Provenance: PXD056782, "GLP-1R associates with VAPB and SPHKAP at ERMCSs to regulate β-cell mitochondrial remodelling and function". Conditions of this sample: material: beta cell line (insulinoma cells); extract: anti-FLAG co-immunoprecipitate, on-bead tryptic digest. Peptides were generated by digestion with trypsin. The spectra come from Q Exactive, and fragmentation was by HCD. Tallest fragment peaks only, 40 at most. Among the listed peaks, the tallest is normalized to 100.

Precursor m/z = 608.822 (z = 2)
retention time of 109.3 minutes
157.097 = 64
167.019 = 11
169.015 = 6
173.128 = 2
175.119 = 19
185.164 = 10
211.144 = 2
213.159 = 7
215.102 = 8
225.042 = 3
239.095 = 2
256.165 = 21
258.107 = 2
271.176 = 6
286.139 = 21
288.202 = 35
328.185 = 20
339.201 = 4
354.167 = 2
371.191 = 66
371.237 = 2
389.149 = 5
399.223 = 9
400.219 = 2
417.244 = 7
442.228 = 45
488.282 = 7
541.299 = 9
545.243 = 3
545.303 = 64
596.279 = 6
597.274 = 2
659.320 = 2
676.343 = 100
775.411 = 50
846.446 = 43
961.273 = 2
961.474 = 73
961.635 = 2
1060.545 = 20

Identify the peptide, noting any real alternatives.
[+43.0058]-LVDAVMGAEIR (prob. 0.90)

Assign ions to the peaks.
y1 175.119; y2 288.202; y3 417.244; y4 488.282; y5 545.303; y6 676.343; y7 775.411; y8 846.446; y9 961.474; y10 1060.545; b1 157.097; b2 256.165; b3 371.191; b4 442.228; b5 541.299; y2-NH3 271.176; y3-NH3 400.219; y6-NH3 659.320; internal-VD 215.102; internal-GAE 258.107; internal-VDA 286.139; internal-MGAE 389.149

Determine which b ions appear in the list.
b1, b2, b3, b4 and b5.

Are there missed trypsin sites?
Missed sites: 0.

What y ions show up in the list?
y1, y2, y3, y4, y5, y6, y7, y8, y9 and y10.